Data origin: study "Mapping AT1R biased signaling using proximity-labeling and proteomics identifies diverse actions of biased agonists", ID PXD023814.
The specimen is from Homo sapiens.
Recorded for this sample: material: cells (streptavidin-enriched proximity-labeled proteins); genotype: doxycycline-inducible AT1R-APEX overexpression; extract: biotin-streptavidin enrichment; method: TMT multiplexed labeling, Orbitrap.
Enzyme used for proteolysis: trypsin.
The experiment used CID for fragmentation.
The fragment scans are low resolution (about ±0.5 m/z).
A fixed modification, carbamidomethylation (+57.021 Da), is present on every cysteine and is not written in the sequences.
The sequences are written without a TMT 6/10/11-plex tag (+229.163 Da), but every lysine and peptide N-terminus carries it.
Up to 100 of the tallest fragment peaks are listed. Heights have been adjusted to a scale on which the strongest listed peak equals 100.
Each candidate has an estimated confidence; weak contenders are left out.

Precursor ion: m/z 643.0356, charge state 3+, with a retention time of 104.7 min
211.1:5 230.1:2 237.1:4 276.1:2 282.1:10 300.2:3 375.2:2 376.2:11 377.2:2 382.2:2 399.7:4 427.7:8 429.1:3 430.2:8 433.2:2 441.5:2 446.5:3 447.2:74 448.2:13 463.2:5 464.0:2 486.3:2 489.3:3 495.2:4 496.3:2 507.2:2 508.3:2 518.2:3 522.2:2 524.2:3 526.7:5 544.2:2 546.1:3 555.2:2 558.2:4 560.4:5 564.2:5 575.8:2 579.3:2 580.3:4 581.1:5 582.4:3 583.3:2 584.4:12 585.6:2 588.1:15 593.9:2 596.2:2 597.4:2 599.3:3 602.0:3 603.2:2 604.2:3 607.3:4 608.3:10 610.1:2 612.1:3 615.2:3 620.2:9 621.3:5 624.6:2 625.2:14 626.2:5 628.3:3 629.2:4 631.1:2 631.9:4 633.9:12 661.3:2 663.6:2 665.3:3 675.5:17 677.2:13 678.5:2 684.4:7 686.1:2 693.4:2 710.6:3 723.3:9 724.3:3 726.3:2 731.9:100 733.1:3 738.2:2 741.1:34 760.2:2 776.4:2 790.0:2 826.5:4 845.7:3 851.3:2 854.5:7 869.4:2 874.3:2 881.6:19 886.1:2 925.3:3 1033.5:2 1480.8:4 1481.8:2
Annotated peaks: 237.1 y2 +AF, 447.2 y4 +PL, 560.4 y5 +I, 430.2 b2 +SL, 723.3 b5 +PPV, 854.5 b6 +M, 584.4 b9^2 +AQN, 684.4 b11^2 +LS, 1480.8 b12 +I, 741.1 b12^2, 881.6 b15^2 +PLA, 675.5 b11-H2O^2, 731.9 b12-H2O^2, 448.2 y4 13C, 724.3 b5 13C, 1481.8 b12 13C
Candidate: SLPPVMAQNLSIPLAF [very likely, 90%]
Chemical formula: C87[13C]4H148N19[15N]O23S
Explained intensity: 51%
Backbone bonds with an ion: 8 of 15
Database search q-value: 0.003
Protein: Condensin complex subunit 2 (NCAPH, Q15003)
Residues: 697-712
Protein's organism: Homo sapiens
Peptide ends: one end was not made by the enzyme
Residues whose order the peaks leave open: S1-L2, P3-V5, A7-N9, L10-S11, P13-L14